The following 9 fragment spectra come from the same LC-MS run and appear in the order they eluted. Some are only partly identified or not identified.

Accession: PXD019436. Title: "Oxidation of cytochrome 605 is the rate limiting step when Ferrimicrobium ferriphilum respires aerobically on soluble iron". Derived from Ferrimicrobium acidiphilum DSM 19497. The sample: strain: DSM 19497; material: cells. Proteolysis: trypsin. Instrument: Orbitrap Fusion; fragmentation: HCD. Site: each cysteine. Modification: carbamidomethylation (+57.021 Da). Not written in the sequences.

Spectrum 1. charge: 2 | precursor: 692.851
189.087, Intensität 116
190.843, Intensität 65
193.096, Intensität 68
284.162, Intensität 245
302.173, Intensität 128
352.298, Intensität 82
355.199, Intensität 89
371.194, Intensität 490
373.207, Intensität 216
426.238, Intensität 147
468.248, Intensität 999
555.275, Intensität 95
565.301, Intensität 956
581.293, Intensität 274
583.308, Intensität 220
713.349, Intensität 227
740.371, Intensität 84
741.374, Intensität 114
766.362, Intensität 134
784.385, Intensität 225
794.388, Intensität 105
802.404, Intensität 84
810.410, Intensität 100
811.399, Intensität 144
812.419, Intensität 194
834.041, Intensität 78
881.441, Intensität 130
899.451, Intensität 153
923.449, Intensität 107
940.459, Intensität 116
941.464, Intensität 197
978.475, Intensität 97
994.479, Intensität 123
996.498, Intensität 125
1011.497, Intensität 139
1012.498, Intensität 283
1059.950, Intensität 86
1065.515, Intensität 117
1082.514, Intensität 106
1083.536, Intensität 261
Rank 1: TSIAAEASAPPP[+15.9949]EK (confidence 60%) / TSIAAEASAPP[+15.9949]PEK (confidence 5%)
Observed mass: 1383.687 Da
Peak identities (first sequence): y(5) (583.308) | y(7) (741.374) | y(7)^2 (371.194) | y(8) (812.419) | y(9) (941.464) | y(10) (1012.498) | y(11) (1083.536) | b(2) (189.087) | b(3) (302.173) | b(4) (373.207) | b(9) (802.404) | b(10) (899.451) | b(11) (996.498) | y(4)-H2O (468.248) | y(5)-H2O (565.301) | y(9)-H2O (923.449) | y(10)-H2O (994.479) | y(11)-H2O (1065.515) | b(3)-H2O (284.162) | b(4)-H2O (355.199) | b(5)-H2O (426.238) | b(6)-H2O (555.275) | b(8)-H2O (713.349) | b(9)-H2O (784.385) | b(10)-H2O (881.441) | b(11)-H2O (978.475)

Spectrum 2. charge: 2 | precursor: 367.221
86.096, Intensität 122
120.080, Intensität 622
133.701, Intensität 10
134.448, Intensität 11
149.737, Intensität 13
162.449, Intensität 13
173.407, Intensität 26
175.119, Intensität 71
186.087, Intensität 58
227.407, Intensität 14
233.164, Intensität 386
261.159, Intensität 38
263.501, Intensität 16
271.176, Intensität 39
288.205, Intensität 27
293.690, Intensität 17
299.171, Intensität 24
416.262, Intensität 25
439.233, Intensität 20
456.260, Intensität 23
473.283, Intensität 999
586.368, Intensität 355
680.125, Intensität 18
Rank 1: FLGGAIR (confidence 99%)
Matched intensity: 95% | Bonds covered: 5 of 6 | Taxon: Ferrimicrobium acidiphilum | Observed mass: 732.427 Da
Peak identities: y(1) (175.119) | y(2) (288.205) | y(4) (416.262) | y(5) (473.283) | y(6) (586.368) | y(6)^2 (293.690) | b(2) (261.159) | y(2)-NH3 (271.176) | y(5)-NH3 (456.260) | a(2) (233.164) | int. GGA (186.087) | int. LGGA (299.171) | Imm-L/I (86.096) | Imm-F (120.080)

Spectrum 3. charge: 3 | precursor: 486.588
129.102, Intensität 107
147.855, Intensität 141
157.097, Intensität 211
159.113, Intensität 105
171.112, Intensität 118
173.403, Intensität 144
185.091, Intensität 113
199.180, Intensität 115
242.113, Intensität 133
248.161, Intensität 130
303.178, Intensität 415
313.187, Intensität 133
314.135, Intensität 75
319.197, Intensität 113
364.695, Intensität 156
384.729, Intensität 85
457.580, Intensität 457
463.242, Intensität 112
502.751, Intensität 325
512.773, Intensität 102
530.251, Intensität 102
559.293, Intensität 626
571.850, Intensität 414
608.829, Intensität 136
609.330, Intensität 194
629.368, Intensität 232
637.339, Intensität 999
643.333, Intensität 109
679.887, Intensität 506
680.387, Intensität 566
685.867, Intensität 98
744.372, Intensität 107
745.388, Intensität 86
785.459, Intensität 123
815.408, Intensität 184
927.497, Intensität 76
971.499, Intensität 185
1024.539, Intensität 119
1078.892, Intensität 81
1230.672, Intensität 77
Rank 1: SPGVLFQ[+0.9840]PGRDQR (confidence 95%)
Matched intensity: 46% | Bonds covered: 7 of 12 | Taxon: Ferrimicrobium acidiphilum | Observed mass: 1456.742 Da
Peak identities: y(2) (303.178) | y(6)^2 (364.695) | y(8)^2 (502.751) | y(9)^2 (559.293) | y(10)^2 (608.829) | y(11)^2 (637.339) | y(12)^2 (685.867) | y(12)^3 (457.580) | b(2) (185.091) | b(3) (242.113) | a(2) (157.097) | y(10)^2+i (609.330)

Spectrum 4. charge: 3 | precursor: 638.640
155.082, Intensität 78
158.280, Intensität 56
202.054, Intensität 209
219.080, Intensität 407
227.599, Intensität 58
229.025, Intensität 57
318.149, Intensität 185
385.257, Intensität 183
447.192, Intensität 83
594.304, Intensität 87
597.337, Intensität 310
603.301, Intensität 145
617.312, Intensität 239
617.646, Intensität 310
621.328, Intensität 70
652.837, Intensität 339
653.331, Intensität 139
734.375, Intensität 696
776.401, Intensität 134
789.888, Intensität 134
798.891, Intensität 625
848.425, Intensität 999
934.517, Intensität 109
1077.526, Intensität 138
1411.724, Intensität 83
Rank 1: AM[+15.9949]VEYVQQ[+0.9840]VDHPDLPR (confidence 80%) / AM[+15.9949]VEYVQ[+0.9840]QVDHPDLPR (confidence 15%)
Taxon: Ferrimicrobium acidiphilum | Observed mass: 1912.898 Da
Peak identities (first sequence): y(3) (385.257) | y(5) (597.337) | y(9) (1077.526) | y(10)^2 (603.301) | y(11)^2 (652.837) | y(12)^2 (734.375) | y(13)^2 (798.891) | y(14)^2 (848.425) | b(2) (219.080) | b(3) (318.149) | b(4) (447.192) | y(10)-H2O^2 (594.304) | y(13)-H2O^2 (789.888) | b(2)-CH4SO (155.082) | parent-CH4SO^3 (617.312) | parent-CH4SO^3+i (617.646)

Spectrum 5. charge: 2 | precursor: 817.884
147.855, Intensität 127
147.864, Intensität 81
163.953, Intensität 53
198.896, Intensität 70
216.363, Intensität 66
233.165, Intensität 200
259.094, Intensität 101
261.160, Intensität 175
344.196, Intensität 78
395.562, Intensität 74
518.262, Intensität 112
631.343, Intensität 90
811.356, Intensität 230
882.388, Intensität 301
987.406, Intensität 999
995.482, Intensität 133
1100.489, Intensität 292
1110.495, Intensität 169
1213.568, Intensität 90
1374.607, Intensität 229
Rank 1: IFTYDIAGGKYEEE (confidence 90%)
Matched intensity: 44% | Bonds covered: 5 of 13 | Taxon: Ferrimicrobium acidiphilum | Observed mass: 1633.753 Da
Peak identities: y(7) (811.356) | y(8) (882.388) | y(9) (995.482) | y(10) (1110.495) | y(12) (1374.607) | b(2) (261.160) | y(2)-H2O (259.094) | b(3)-H2O (344.196) | a(2) (233.165)

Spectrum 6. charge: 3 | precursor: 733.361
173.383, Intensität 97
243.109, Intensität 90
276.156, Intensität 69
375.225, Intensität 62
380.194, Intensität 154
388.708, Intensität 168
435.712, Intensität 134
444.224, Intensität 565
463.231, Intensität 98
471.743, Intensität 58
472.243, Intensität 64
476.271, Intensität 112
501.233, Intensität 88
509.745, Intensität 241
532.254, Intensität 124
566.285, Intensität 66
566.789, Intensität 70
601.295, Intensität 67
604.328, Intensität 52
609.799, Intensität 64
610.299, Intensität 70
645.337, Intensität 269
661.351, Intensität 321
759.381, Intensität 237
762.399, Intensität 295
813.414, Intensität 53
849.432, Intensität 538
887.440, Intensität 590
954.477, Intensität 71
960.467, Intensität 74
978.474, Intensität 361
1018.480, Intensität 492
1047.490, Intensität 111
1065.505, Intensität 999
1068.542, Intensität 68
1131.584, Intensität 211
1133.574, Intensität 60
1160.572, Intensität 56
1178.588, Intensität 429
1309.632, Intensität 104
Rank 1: M[+15.9949]RDLLNQMLSESTGQTVEK via the M+2 peak (confidence 99%)
Matched intensity: 88% | Bonds covered: 14 of 18 | Taxon: Ferrimicrobium acidiphilum | Observed mass: 2197.061 Da (M+2 peak)
Peak identities: y(2) (276.156) | y(3) (375.225) | y(4) (476.271) | y(5) (604.328) | y(6) (661.351) | y(7) (762.399) | y(8) (849.432) | y(9) (978.474) | y(10) (1065.505) | y(11) (1178.588) | y(12) (1309.632) | b(4) (532.254) | b(5) (645.337) | b(6) (759.381) | b(6)^2 (380.194) | b(7) (887.440) | b(7)^2 (444.224) | b(8) (1018.480) | b(8)^2 (509.745) | b(9)^2 (566.285) | b(10)^2 (609.799) | y(9)-H2O (960.467) | y(10)-H2O (1047.490) | y(11)-H2O (1160.572) | b(7)-NH3^2 (435.712) | b(8)-CH4SO (954.477) | b(8)-NH3^2 (501.233) | int. NQ (243.109) | b(9)^2+i (566.789) | b(10)^2+i (610.299)

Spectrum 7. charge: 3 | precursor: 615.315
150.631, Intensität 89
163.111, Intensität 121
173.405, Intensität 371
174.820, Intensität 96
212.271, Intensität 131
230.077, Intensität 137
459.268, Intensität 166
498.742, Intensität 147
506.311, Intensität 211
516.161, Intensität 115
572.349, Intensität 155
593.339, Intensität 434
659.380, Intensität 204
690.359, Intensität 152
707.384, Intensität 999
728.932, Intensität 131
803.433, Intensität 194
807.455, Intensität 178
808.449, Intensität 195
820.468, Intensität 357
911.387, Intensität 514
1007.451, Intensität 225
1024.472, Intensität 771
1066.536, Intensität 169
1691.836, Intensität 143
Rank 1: NDELSHGSALLNSFLAR (confidence 90%)
Matched intensity: 59% | Bonds covered: 6 of 16 | Taxon: Ferrimicrobium acidiphilum | Observed mass: 1842.923 Da
Peak identities: y(4) (506.311) | y(5) (593.339) | y(6) (707.384) | y(7) (820.468) | b(2) (230.077) | b(9) (911.387) | b(10) (1024.472) | y(6)-NH3 (690.359) | b(10)-NH3 (1007.451)

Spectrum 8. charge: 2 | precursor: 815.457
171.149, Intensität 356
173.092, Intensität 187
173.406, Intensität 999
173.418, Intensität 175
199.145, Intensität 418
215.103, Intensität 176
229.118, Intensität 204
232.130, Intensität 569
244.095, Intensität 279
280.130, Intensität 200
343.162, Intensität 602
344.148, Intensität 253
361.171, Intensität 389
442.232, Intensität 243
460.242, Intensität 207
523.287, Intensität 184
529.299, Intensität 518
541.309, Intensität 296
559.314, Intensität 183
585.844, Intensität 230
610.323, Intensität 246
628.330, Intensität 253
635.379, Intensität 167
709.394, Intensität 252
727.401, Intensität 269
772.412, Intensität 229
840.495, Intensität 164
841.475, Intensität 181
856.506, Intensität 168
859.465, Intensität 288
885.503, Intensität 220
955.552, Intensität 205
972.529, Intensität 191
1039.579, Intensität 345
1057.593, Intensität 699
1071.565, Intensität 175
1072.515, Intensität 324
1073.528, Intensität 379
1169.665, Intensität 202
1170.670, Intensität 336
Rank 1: VVSTTASVLQALVQ[+0.9840]NV (confidence 98%)
Matched intensity: 57% | Bonds covered: 8 of 15 | Taxon: Ferrimicrobium acidiphilum | Observed mass: 1628.899 Da
Peak identities: y(2) (232.130) | y(3) (361.171) | y(4) (460.242) | y(7) (772.412) | y(8) (885.503) | b(2) (199.145) | b(6) (559.314) | b(11) (1057.593) | b(12) (1170.670) | y(2)-NH3 (215.103) | y(3)-H2O (343.162) | y(3)-NH3 (344.148) | y(4)-H2O (442.232) | b(6)-H2O (541.309) | b(7)-H2O (628.330) | b(8)-H2O (727.401) | b(9)-H2O (840.495) | b(11)-H2O (1039.579) | a(2) (171.149) | int. TA (173.092) | int. VQ[+0.9840] (229.118) | int. Q[+0.9840]N (244.095)

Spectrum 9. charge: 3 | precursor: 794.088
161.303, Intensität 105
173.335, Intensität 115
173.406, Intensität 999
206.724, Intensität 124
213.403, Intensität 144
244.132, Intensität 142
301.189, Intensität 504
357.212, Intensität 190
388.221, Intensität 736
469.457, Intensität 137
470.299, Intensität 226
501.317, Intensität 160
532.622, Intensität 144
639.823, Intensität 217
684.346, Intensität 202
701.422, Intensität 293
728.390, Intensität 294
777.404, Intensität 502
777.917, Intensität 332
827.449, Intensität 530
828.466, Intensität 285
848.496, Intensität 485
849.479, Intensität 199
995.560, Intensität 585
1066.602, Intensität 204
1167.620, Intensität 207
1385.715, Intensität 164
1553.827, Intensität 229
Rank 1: TAALLEQ[+0.9840]VPGMTTAFFSILSPGK (confidence 95%)
Matched intensity: 63% | Bonds covered: 12 of 22 | Taxon: Ferrimicrobium acidiphilum | Observed mass: 2379.242 Da
Peak identities: y(3) (301.189) | y(4) (388.221) | y(7) (701.422) | y(8) (848.496) | y(9) (995.560) | y(10) (1066.602) | y(11) (1167.620) | y(15) (1553.827) | y(15)^2 (777.404) | b(3) (244.132) | b(4) (357.212) | b(5) (470.299) | b(7) (728.390) | b(8) (827.449) | b(14) (1385.715)